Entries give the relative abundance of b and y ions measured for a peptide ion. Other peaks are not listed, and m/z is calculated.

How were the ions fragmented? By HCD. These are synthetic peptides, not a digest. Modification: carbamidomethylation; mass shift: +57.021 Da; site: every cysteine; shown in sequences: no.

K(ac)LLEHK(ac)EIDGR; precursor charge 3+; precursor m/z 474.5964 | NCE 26
-----
175.119|20 "y1"
232.140|190 "y2"
284.197|140 "b2"
332.195|20 "b5(2+)"
347.167|130 "y3"
380.203|100 "y6(2+)"
397.281|50 "b3"
417.248|80 "b6(2+)"
448.733|320 "y7(2+)"
460.251|150 "y4"
481.769|120 "b7(2+)"
513.254|130 "y8(2+)"
526.324|20 "b4"
569.796|999 "y9(2+)"
589.294|190 "y5"
595.824|20 "b9(2+)"
626.338|430 "y10(2+)"
663.382|40 "b5"
759.400|130 "y6"
896.458|40 "y7"
962.531|30 "b7"
-----

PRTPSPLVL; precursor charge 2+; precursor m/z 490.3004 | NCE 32
-----
132.102|90 "y1"
231.170|140 "y2"
254.161|10 "b2"
270.150|30 "b5(2+)"
318.677|360 "b6(2+)"
355.209|10 "b3"
375.219|110 "b7(2+)"
424.753|30 "b8(2+)"
539.294|270 "b5"
636.346|10 "b6"
749.430|999 "b7"
848.499|130 "b8"
-----

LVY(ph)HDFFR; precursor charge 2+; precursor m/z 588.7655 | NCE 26
-----
175.119|120 "y1"
213.160|200 "b2"
322.187|60 "y2"
361.174|40 "y5(2+)"
456.189|200 "b3"
469.256|220 "y3"
482.689|999 "y6(2+)"
532.224|669 "y7(2+)"
584.283|210 "y4"
593.248|50 "b4"
708.275|170 "b5"
721.342|340 "y5"
855.344|60 "b6"
964.371|709 "y6"
1002.412|70 "b7"
1063.440|70 "y7"
-----

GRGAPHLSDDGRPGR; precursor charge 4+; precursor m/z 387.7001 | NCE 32
-----
165.100|50 "y3(2+)"
175.119|190 "y1"
214.130|50 "b2"
220.124|130 "b5(2+)"
232.140|20 "y2"
243.151|20 "y4(2+)"
271.151|30 "b3"
271.662|999 "y5(2+)"
288.654|390 "b6(2+)"
342.188|350 "b4"
345.196|60 "b7(2+)"
370.520|20 "y10(3+)"
386.688|50 "y7(2+)"
388.712|40 "b8(2+)"
402.871|10 "y11(3+)"
430.204|519 "y8(2+)"
439.241|200 "b5"
446.225|160 "b9(2+)"
486.746|539 "y9(2+)"
503.739|90 "b10(2+)"
532.249|10 "b11(2+)"
555.276|70 "y10(2+)"
576.300|230 "b6"
859.402|10 "y8"
-----

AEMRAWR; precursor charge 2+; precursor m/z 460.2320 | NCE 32
-----
175.119|210 "y1"
201.087|150 "b2"
294.672|20 "y4(2+)"
360.192|999 "y5(2+)"
361.198|60 "y2"
424.713|20 "y6(2+)"
432.235|160 "y3"
488.229|50 "b4"
559.266|50 "b5"
745.345|80 "b6"
-----

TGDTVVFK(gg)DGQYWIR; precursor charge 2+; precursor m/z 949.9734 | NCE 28
-----
159.076|10 "b2"
175.119|110 "y1"
274.103|140 "b3"
288.203|90 "y2"
375.151|220 "b4"
474.219|300 "b5"
474.282|100 "y3"
573.288|190 "b6"
590.299|30 "y8(2+)"
637.346|130 "y4"
663.833|90 "y9(2+)"
713.367|90 "y10(2+)"
720.356|70 "b7"
762.902|60 "y11(2+)"
765.404|30 "y5"
813.425|70 "y12(2+)"
822.426|330 "y6"
937.453|480 "y7"
962.494|120 "b8"
1077.521|60 "b9"
1179.591|490 "y8"
1262.601|20 "b11"
1326.659|999 "y9"
1425.727|639 "y10"
1524.796|70 "y11"
1625.844|20 "y12"
-----

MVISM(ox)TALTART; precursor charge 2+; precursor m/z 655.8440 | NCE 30
-----
120.066|80 "y1"
231.116|999 "b2"
276.167|60 "y2"
344.200|140 "b3"
347.204|130 "y3"
431.232|70 "b4"
440.731|70 "y8(2+)"
448.251|290 "y4"
484.247|90 "y9(2+)"
540.790|100 "y10(2+)"
561.336|260 "y5"
578.268|20 "b5"
590.324|20 "y11(2+)"
632.373|280 "y6"
679.315|10 "b6"
733.420|420 "y7"
750.352|20 "b7"
863.437|10 "b8"
880.456|200 "y8"
967.488|759 "y9"
1080.572|390 "y10"
1179.640|30 "y11"
-----

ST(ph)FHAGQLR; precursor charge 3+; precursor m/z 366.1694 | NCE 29
-----
175.119|200 "y1"
288.203|150 "y2"
341.193|509 "y6(2+)"
414.727|90 "y7(2+)"
416.262|80 "y3"
473.283|559 "y4"
544.320|999 "y5"
681.379|200 "y6"
828.448|20 "y7"
-----

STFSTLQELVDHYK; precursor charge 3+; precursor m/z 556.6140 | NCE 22
-----
189.087|240 "b2"
310.176|10 "y2"
336.155|10 "b3"
516.261|10 "y8(2+)"
562.262|30 "y4"
572.803|30 "y9(2+)"
623.327|70 "y10(2+)"
661.330|30 "y5"
666.843|310 "y11(2+)"
740.378|999 "y12(2+)"
774.414|20 "y6"
790.901|40 "y13(2+)"
903.457|20 "y7"
-----